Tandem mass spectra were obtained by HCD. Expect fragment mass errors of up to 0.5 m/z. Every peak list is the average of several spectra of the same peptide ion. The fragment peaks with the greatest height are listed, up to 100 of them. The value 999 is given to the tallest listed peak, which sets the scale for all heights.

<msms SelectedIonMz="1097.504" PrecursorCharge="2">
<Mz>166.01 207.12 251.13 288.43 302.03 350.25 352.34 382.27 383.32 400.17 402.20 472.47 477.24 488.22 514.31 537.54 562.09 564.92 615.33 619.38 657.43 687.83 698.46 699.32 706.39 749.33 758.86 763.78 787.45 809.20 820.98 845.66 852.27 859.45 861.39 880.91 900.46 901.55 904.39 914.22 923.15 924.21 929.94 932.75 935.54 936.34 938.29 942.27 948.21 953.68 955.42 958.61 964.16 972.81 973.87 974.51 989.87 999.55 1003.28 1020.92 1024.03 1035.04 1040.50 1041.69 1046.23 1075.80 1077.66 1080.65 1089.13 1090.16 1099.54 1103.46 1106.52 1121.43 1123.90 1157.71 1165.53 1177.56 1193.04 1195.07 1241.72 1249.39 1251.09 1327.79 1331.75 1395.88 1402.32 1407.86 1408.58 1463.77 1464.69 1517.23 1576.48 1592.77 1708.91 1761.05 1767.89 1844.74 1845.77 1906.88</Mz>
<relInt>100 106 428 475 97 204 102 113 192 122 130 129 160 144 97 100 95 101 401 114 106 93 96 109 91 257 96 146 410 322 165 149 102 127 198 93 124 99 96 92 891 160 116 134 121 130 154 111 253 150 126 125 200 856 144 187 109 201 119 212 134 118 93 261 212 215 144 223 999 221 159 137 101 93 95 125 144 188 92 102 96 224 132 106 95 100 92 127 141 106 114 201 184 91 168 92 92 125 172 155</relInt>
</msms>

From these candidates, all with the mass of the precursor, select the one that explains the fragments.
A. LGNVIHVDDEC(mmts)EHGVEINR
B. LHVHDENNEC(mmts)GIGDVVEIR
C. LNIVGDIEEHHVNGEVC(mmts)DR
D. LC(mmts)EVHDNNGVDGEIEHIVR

Best fit: B
Matched b and y fragment ions: 6 for A, 19 for B, 2 for C and 5 for D.

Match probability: 99%
Peak identities:
923.15 y16++
972.81 y17++
288.43 y2
251.13 b2
787.45 y7
615.33 y5
350.25 b3
1845.77 y16 isotope
1906.88 b17
1844.74 y16
900.46 y8
1464.69 b13
1463.77 y13
1106.52 y10
1592.77 y14